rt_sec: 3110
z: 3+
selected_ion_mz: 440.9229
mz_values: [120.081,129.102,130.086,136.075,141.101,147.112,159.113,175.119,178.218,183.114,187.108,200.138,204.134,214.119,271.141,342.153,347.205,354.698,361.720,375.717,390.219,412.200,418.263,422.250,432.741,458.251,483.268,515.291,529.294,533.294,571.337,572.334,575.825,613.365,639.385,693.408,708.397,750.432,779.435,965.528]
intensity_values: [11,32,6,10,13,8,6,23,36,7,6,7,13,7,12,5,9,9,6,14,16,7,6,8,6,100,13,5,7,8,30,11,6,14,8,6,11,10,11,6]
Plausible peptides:
1. LK[GG]SVAHLPWR - very strong
Molecular formula: C61H97N19O14 | Calculated monoisotopic mass: 1319.7462 Da | Precursor mass error: +0.5 ppm | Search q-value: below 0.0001 | Protein match: Putative lipid scramblase CLPTM1 (CLPTM1, O96005) | Location: 533-542 | Taxon: Homo sapiens | Order not shown by the fragments: L1-K2, S3-V4, P8-W9
Identified fragments:
159.113,int(SV-CO)
175.119,y1
187.108,int(SV)
354.698,y5(2+)
375.717,b6(2+)
390.219,y6(2+)
458.251,y3
483.268,y8(2+)
571.337,y4
613.365,b5
708.397,y5
750.432,b6
779.435,y6
965.528,y8

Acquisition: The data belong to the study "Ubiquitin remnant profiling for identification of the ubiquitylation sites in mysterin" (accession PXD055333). Organism(s): Homo sapiens. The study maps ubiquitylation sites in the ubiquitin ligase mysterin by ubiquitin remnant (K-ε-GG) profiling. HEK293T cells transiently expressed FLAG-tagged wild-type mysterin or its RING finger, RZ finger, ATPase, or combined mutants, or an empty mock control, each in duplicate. Conditions of this sample: strain: HEK293T; material: cells; genotype: mysterin RING finger mutant (H4014N) overexpression; extract: K-ε-GG ubiquitin remnant peptide enrichment. The peptides result from digestion with trypsin. Fragmentation by HCD; spectra measured on Orbitrap Fusion Lumos.